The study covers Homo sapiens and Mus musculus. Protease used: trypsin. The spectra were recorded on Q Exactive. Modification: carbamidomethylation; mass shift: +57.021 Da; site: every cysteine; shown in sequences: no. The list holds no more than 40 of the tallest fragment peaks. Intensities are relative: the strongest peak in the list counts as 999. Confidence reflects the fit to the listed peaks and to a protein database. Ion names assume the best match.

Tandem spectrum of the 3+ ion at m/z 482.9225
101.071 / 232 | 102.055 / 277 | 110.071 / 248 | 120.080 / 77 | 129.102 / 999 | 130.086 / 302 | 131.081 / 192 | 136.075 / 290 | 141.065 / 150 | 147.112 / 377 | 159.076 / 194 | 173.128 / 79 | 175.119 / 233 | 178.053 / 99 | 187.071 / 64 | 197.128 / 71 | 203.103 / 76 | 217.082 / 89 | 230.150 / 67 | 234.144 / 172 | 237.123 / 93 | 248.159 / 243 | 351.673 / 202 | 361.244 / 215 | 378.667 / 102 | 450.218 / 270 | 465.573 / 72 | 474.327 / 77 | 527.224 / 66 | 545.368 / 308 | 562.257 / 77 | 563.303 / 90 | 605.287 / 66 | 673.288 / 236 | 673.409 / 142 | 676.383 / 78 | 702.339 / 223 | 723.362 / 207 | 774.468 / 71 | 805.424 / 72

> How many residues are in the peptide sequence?
13 residues.

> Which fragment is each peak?
147.11 is y1, 248.16 is y2, 361.24 is y3, 474.33 is y4, 545.37 is y5, 774.47 is y7, 187.07 is b2, 673.29 is b6, 129.10 is y1-18, 130.09 is y1-17, 230.15 is y2-18, 527.22 is b5-18, 378.67 is b7-18^2, 159.08 is a2, 101.07 is imm Q, 102.06 is imm E

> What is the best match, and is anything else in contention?
GERDSQTQAILTK [very high, 99%]

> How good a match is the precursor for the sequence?
Since the calculated m/z is 482.9231, the error works out to -1.2 ppm.

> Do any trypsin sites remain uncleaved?
Missed cleavages: 1; C-terminal to R3.

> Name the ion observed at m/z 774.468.
m/z 774.468 is identified as y7, representing the last 7 residues (TQAILTK), charge 1+.